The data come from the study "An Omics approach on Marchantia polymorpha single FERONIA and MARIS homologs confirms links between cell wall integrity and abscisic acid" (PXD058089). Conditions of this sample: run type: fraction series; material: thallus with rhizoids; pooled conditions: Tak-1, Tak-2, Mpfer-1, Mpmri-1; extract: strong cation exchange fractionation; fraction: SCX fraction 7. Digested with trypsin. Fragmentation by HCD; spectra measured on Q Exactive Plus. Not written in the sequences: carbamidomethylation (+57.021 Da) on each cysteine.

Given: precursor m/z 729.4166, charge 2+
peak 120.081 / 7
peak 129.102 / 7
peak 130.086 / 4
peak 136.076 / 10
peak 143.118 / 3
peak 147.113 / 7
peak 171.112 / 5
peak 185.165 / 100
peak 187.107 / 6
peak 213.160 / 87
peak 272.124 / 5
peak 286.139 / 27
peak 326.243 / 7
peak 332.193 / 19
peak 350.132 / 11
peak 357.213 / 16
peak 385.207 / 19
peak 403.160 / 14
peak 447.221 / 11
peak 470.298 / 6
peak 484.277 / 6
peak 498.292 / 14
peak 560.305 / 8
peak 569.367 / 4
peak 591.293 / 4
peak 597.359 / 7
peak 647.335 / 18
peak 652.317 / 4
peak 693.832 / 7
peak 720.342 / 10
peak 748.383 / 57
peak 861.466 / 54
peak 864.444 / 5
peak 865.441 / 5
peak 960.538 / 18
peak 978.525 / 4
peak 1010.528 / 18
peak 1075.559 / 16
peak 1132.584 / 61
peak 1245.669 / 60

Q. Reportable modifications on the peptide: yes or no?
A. Yes - deamidation on N11.

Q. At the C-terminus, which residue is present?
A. Lysine, symbol K.

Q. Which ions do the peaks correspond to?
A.
ion	m/z
y1 +K	147.11
y3 +GQ	332.19
y4 +N[Deamidated]	447.22
y5 +L	560.31
y6 +S	647.34
y7 +T	748.38
y8 +I	861.47
y9 +V	960.54
y10 +D	1075.56
y11 +G	1132.58
y12 +L	1245.67
b2 +LV	213.16
b3 +L	326.24
b5 +GD	498.29
b6 +V	597.36
y1-H2O	129.10
y1-NH3	130.09
a2	185.17
a5	470.30
a6	569.37
internal-LG-CO	143.12
internal-LG	171.11
internal-GDV	272.12
internal-LGD	286.14
internal-VLGD	385.21

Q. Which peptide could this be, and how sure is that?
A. LVLGDVITSLN[Deamidated]GQK (firm, 99%)

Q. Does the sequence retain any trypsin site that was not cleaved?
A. No, none.

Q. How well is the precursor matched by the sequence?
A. The deviation from the calculated m/z of 729.4141 is +3.4 ppm.